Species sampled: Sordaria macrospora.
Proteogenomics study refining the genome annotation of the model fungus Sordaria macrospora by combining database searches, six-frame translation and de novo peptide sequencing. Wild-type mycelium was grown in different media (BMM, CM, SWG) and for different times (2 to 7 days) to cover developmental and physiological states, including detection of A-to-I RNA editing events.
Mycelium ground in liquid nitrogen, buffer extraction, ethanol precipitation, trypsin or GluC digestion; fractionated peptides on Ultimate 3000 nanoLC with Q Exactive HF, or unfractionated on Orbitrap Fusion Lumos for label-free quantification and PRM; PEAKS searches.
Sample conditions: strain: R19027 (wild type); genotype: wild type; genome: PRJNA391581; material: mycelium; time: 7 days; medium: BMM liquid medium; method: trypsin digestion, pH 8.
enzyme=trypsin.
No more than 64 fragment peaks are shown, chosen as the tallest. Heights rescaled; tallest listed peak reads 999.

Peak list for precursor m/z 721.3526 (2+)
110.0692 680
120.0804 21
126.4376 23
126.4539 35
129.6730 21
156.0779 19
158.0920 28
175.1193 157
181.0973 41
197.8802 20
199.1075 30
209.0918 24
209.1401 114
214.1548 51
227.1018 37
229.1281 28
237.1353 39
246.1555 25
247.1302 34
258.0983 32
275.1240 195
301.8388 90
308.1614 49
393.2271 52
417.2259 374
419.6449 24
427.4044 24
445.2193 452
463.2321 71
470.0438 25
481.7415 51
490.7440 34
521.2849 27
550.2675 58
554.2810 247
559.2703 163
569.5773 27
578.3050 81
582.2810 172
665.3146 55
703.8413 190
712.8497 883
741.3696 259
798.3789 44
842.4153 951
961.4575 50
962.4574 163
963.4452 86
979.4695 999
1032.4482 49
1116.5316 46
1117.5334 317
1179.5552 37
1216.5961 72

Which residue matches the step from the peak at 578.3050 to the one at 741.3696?
The difference is 163.0646, which corresponds to tyrosine (Y), residue mass 163.0633.

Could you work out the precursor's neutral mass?
Subtract 1.00728 from the m/z and multiply the result by 2: 1440.691 Da.

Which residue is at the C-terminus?
R, that is, arginine.

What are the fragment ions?
110.0692: imm H
120.0804: imm F
158.0920: y1-NH3
175.1193: y1
199.1075: a2
209.0918: b2-H2O
209.1401: VH-CO internal
227.1018: b2
229.1281: y2-NH3
237.1353: VH internal
246.1555: y2
247.1302: HH-CO internal
275.1240: HH internal
308.1614: b3-H2O
393.2271: y3
445.2193: b4-H2O
463.2321: b4
521.2849: y4
550.2675: y9-NH3(2+)
578.3050: y5
582.2810: b5-H2O
712.8497: precursor-NH3(2+)
741.3696: y6
842.4153: y7
961.4575: y8-H2O
962.4574: y8-NH3
979.4695: y8
1032.4482: b9-NH3
1116.5316: y9

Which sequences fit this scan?
EPVHHTYGQFAR, very strong